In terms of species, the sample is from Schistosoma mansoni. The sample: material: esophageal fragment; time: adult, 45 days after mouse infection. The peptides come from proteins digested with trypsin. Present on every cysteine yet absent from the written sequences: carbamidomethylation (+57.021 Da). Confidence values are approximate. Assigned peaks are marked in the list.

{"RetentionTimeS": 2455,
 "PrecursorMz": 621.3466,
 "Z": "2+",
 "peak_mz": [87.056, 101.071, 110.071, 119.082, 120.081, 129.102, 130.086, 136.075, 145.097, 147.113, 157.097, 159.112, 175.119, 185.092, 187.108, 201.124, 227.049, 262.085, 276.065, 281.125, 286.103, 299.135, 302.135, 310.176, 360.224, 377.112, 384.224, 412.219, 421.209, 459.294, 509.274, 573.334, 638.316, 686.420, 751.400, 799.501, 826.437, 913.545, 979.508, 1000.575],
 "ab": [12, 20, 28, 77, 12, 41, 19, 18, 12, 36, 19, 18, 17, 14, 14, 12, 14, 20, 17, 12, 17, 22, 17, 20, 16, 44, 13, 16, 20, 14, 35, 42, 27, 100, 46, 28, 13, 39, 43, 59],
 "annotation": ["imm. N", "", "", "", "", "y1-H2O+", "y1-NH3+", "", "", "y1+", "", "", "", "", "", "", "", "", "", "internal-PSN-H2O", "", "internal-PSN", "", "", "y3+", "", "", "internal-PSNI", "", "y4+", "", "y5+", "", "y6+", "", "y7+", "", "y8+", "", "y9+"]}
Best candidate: GSPSNIINVNVK
Confidence: very high, 99%
Modified residues: none; Precursor mass error: +0.9 ppm; Explained intensity: 43%; Cleavages seen: 8 of 11; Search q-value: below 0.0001; Protein match: Titin (A0A5K4F423); Location: 2453-2464; Species: Schistosoma mansoni; Measured neutral mass: 1240.679 Da; Order taken from the database: G1-P3, N10-V11
Another precursor seems to contribute: TCDLLEAQYK, charge 2, m/z 620.80; its peaks: b2+ 262.09, y2+ 310.18, b3+ 377.11, y4+ 509.27, y5+ 638.32, y6+ 751.40, y8+ 979.51